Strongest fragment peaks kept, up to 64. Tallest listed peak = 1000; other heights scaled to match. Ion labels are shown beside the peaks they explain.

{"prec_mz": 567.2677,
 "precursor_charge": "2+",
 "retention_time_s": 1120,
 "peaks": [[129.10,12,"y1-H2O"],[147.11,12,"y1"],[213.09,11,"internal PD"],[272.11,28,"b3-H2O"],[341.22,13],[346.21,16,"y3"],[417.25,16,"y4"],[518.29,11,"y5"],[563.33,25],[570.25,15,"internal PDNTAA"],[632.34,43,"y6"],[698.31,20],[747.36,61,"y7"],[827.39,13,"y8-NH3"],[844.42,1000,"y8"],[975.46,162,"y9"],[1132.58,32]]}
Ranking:
- ASMPDNTAAQK (99%)
Formula: C45H76N14O18S | Mass error: +2.3 ppm | Intensity explained: 94% | Cleavages seen: 8 of 10 | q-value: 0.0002

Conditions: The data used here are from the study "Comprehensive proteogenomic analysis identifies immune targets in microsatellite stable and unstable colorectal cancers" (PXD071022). The sample is from Homo sapiens. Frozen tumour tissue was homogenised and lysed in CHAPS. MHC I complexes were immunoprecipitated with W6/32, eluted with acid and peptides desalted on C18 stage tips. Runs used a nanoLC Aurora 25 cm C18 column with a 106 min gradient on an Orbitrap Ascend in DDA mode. Conditions of this sample: material: primary tumor tissue (colon); clinical group: gastrointestinal stromal tumor; extract: HLA class I peptides (W6/32 immunoprecipitation). The experiment did not involve protease digestion of the sample. The measurements were made on Orbitrap Ascend.